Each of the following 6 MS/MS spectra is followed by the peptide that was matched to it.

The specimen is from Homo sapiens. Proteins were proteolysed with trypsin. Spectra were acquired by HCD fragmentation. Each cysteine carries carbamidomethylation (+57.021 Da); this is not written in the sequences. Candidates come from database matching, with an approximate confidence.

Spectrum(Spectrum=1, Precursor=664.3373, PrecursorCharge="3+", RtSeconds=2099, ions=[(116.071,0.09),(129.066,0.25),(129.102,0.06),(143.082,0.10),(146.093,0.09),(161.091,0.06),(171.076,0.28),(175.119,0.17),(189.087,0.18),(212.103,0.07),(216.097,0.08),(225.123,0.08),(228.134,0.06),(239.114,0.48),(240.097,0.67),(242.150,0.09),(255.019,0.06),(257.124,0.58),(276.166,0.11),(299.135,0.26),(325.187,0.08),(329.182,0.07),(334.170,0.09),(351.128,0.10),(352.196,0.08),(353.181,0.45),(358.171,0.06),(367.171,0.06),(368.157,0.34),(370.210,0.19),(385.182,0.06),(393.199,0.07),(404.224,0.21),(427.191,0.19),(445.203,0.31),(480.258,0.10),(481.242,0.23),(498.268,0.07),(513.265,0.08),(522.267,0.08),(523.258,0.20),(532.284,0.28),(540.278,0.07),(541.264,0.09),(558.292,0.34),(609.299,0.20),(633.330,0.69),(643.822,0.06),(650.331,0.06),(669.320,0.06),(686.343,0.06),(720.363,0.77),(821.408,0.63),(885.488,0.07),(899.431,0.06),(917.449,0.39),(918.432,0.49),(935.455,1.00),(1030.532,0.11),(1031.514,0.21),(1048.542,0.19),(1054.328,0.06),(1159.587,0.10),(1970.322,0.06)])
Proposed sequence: STQQLQQQLNTSTQQTR picked at isotope +1 (confidence 90%)
Explained intensity: 65%
Bond coverage: 13 of 16
Peak identities: 935.455: y8 | 720.363: y6 | 633.330: y5 | 821.408: y7 | 257.124: internal-QQ | 918.432: y8-NH3 | 917.449: y8-H2O | 558.292: b5 | 445.203: b4 | 532.284: y4 | 171.076: b2-H2O | 299.135: b3-H2O | 1031.514: y9-NH3 | 404.224: y3 | 370.210: internal-QQL | 427.191: b4-H2O | 1048.542: y9 | 189.087: b2 | 175.119: y1 | 276.166: y2 | 1030.532: y9-H2O | 242.150: internal-QL | 541.264: b5-NH3 | 216.097: internal-NT | 498.268: internal-QQLQ | 329.182: internal-LNT | 540.278: b5-H2O | 643.822: y11-H2O^2+ | 385.182: internal-QQQ | 686.343: b6 | 228.134: internal-LN | 161.091: a2 | 669.320: b6-NH3 | 358.171: internal-TQQ

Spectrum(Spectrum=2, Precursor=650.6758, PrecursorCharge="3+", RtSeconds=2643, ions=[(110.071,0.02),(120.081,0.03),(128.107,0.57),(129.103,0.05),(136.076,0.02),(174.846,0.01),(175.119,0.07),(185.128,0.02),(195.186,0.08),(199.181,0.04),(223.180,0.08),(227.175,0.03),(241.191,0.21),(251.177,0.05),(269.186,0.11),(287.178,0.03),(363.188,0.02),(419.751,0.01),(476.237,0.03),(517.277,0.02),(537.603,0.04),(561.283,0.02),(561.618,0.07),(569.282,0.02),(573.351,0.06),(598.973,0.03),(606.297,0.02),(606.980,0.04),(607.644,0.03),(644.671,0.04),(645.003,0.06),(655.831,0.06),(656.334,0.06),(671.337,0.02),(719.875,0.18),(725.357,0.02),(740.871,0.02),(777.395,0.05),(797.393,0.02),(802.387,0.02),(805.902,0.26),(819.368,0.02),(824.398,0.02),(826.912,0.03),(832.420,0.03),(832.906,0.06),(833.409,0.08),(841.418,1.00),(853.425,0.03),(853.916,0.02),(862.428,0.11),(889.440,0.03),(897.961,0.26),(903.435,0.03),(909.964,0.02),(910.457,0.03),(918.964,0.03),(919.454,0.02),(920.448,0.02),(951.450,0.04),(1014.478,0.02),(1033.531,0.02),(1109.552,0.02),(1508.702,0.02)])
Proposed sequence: (+42.01)-ILAGDKNYITMDELRR (confidence 99%)
Explained intensity: 78%
Bond coverage: 10 of 15
Peak identities: 841.418: y14^2+ | 128.107: a1 | 897.961: y15^2+ | 805.902: y13^2+ | 241.191: a2 | 719.875: y11^2+ | 269.186: b2 | 833.409: y14-NH3^2+ iso1 | 175.119: y1 | 645.003: parent-NH3^3+ | 656.334: y10^2+ iso1 | 832.906: y14-NH3^2+ | 573.351: y4 | 655.831: y10^2+ | 777.395: y12^2+ | 251.177: b2-H2O | 537.603: y13^3+ | 644.671: parent-H2O^3+ | 832.420: y14-H2O^2+ | 903.435: y7-NH3 | 598.973: y15^3+ | 287.178: y4^2+ | 889.440: y15-NH3^2+ | 561.283: y14^3+ | 920.448: y7 | 802.387: y6-NH3 | 671.337: y5-NH3 | 797.393: y13-NH3^2+ | 517.277: y8^2+ | 185.128: internal-LA | 136.076: imm. Y | 1033.531: y8

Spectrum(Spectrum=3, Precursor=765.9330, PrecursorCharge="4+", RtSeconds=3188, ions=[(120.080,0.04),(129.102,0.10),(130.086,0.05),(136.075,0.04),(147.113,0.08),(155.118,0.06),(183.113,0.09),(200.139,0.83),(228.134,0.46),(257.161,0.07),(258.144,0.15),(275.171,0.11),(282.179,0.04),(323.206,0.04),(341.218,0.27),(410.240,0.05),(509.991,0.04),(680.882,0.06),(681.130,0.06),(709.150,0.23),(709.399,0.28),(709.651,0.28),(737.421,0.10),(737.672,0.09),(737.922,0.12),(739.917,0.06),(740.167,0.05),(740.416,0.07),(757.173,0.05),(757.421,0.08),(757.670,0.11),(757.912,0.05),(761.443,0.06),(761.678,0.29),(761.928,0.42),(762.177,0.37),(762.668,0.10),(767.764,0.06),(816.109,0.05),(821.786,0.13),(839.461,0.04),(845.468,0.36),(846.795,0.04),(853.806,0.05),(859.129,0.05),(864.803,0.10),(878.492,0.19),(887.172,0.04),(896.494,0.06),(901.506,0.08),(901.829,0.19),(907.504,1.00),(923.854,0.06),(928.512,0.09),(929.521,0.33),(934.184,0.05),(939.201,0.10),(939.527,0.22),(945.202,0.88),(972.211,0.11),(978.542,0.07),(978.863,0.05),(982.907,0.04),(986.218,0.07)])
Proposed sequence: NLLSVAYKNVVGARRSSWRVISSIEQK (confidence 90%)
Explained intensity: 76%
Bond coverage: 8 of 26
Peak identities: 907.504: y24^3+ | 945.202: y25^3+ | 200.139: a2 | 228.134: b2 | 761.928: parent-NH3^4+ iso1 | 762.177: parent-NH3^4+ iso2 | 845.468: y22^3+ | 929.521: b25^3+ | 761.678: parent-NH3^4+ | 709.651: y25^4+ iso2 | 709.399: y25^4+ iso1 | 341.218: b3 | 709.150: y25^4+ | 878.492: y23^3+ | 258.144: y2-NH3 | 821.786: y21^3+ | 737.922: y26^4+ iso2 | 275.171: y2 | 972.211: b26^3+ | 129.102: y1-H2O | 737.421: y26^4+ | 737.672: y26^4+ iso1 | 147.113: y1 | 257.161: y2-H2O | 680.882: y24^4+ | 681.130: y24^4+ iso1 | 130.086: y1-NH3 | 410.240: b4-H2O | 136.075: imm. Y | 323.206: b3-H2O

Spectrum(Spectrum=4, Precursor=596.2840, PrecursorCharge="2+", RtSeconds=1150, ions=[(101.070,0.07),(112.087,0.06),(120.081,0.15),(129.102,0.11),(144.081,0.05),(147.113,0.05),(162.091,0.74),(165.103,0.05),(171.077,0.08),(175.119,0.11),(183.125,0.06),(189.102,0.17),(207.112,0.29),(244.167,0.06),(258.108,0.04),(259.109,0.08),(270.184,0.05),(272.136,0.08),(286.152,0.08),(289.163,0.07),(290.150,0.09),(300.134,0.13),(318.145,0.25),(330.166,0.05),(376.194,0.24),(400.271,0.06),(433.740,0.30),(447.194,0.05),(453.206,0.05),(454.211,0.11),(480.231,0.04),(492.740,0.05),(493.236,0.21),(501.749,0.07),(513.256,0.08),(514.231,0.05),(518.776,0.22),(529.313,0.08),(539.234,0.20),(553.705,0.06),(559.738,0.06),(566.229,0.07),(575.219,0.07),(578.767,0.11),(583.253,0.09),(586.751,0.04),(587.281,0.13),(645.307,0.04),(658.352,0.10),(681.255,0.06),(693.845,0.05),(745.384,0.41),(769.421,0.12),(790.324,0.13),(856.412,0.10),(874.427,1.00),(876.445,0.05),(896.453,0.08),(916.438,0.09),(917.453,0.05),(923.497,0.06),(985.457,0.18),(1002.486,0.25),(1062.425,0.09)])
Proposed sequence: (+42.01)-FQESEERPK (confidence 99%)
Explained intensity: 55%
Bond coverage: 8 of 8
Peak identities: 874.427: y7 | 162.091: a1 | 745.384: y6 | 1002.486: y8 | 318.145: b2 | 493.236: y8-NH3^2+ | 985.457: y8-NH3 | 120.081: imm. F | 300.134: b2-H2O | 587.281: parent-H2O^2+ | 129.102: y1-H2O | 856.412: y7-H2O | 658.352: y5 | 290.150: a2 | 286.152: internal-ER | 529.313: y4 | 501.749: y8^2+ | 101.070: imm. Q | 112.087: imm. R-NH3 | 400.271: y3 | 244.167: y2 | 147.113: y1 | 492.740: y8-H2O^2+ | 514.231: b8-H2O^2+ | 258.108: internal-QE

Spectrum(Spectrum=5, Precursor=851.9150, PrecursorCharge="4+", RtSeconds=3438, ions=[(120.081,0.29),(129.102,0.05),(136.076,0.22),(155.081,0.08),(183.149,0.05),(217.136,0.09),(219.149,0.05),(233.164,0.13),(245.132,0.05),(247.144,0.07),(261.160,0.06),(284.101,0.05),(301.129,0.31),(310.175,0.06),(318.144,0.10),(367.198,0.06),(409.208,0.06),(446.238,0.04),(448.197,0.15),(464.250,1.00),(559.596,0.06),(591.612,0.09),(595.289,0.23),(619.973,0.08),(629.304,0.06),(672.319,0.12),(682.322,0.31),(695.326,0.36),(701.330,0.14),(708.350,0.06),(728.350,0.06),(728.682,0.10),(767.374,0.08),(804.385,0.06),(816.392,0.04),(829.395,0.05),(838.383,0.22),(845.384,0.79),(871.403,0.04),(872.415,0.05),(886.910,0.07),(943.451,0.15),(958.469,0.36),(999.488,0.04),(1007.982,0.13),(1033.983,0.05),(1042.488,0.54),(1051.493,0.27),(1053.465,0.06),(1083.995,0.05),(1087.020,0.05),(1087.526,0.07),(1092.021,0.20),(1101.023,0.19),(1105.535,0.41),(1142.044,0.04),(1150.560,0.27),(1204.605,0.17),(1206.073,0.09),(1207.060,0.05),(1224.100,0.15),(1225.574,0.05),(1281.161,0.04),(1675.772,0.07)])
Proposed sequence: YHFFLYKHTHEGDPLESVVFIYSMPGYK (confidence 99%)
Explained intensity: 84%
Bond coverage: 18 of 27
Peak identities: 464.250: y4 | 845.384: y7 | 1042.488: b17-H2O^2+ | 1105.535: y9 | 958.469: y8 | 301.129: b2 | 682.322: y6 | 120.081: imm. F | 1051.493: b17^2+ | 1150.560: b19^2+ | 595.289: y5 | 838.383: b13^2+ | 136.076: imm. Y | 1092.021: b18-H2O^2+ | 1101.023: b18^2+ | 1204.605: y10 | 1224.100: b20^2+ | 943.451: b15^2+ | 448.197: b3 | 701.330: b17^3+ | 233.164: internal-FL-CO | 1007.982: b16^2+ | 672.319: b16^3+ | 318.144: internal-PGY | 591.612: b14^3+ | 155.081: internal-PG | 767.374: b19^3+ | 247.144: internal-VF | 886.910: b14^2+ | 1087.526: y9-H2O | 1675.772: b13 | 261.160: internal-FL | 367.198: y3 | 629.304: b15^3+ | 310.175: y2 | 708.350: b5 | 219.149: internal-VF-CO | 129.102: y1-H2O | 871.403: b6 | 816.392: b20^3+ | 1142.044: b19-NH3^2+ | 446.238: y4-H2O

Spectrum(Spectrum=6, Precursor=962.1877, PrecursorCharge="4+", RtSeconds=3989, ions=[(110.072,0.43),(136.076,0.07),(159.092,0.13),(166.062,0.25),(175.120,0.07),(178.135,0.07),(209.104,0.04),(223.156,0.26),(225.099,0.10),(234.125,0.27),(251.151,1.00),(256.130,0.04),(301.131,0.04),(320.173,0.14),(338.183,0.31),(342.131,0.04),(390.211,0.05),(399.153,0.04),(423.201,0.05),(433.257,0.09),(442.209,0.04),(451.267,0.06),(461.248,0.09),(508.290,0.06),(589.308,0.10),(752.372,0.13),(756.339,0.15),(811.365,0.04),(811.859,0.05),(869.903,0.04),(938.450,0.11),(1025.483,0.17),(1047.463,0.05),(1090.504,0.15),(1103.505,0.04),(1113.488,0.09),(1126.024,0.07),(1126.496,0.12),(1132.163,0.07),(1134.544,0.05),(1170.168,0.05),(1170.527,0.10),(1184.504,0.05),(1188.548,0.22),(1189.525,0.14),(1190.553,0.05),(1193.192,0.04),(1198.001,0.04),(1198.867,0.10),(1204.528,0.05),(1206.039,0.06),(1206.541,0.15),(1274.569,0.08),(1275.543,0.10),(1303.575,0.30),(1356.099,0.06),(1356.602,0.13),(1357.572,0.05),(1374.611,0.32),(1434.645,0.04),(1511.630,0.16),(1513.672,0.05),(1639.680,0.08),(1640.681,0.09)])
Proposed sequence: LHSLGPEDEGVYHCAPSAWVQHADYSWYQAGSAR picked at isotope +1 (confidence 90%)
Explained intensity: 76%
Bond coverage: 22 of 33
Peak identities: 251.151: b2 | 110.072: imm. H | 1374.611: y12 | 338.183: b3 | 1303.575: y11 | 223.156: a2 | 1188.548: y10 | 1025.483: y9 | 1206.541: y21^2+ iso1 | 756.339: y13^2+ | 1090.504: y19^2+ | 320.173: b3-H2O | 752.372: y7 | 159.092: imm. W | 1356.602: y12-H2O | 938.450: y8 | 225.099: internal-HS | 589.308: y6 | 1170.527: y10-H2O | 1198.867: y32^3+ | 461.248: y5 | 433.257: b4-H2O | 1274.569: y22^2+ | 1132.163: y30^3+ | 1126.024: y20^2+ | 136.076: imm. Y | 175.120: y1 | 1206.039: y21^2+ | 508.290: b5 | 1356.099: y23^2+ | 451.267: b4 | 390.211: y4 | 811.859: y14-NH3^2+ | 1134.544: b11 | 869.903: y15^2+ | 399.153: internal-GPED | 811.365: y14-H2O^2+ | 256.130: internal-APS | 209.104: internal-HA | 1103.505: b20^2+ | 301.131: internal-YH | 442.209: internal-PSAW | 342.131: internal-PED